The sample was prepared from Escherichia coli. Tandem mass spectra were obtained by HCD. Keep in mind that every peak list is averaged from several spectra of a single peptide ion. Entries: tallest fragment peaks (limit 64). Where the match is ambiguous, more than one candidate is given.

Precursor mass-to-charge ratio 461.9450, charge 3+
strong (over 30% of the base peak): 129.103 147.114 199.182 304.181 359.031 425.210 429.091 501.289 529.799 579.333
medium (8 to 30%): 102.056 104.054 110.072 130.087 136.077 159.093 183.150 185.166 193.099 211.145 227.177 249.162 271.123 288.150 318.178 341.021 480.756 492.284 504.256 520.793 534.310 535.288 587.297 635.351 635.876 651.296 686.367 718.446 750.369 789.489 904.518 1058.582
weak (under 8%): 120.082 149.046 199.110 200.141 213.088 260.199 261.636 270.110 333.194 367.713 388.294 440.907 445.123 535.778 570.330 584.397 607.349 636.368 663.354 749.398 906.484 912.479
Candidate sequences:
- ILVGPDASKDKLK: confident
PTMs: none; Elemental formula: C62H110N16O19; Theoretical neutral mass: 1382.8133 Da; Intensity explained: 44%; Taxon: Escherichia coli; Order not fixed by the main ion series: S8-D10
Labelled peaks: 129.10 -> y1-18, 130.09 -> y1-17, 147.11 -> y1, 199.18 -> a2, 227.18 -> b2, 260.20 -> y2, 270.11 -> internal-GPD, 388.29 -> y3, 492.28 -> y9-18^2, 501.29 -> y9^2, 520.79 -> y10-18^2, 529.80 -> y10^2, 570.33 -> y11-18^2, 579.33 -> y11^2, 635.88 -> y12^2, 636.37 -> y12^2+i, 718.45 -> y6, 789.49 -> y7, 904.52 -> y8, 1058.58 -> y10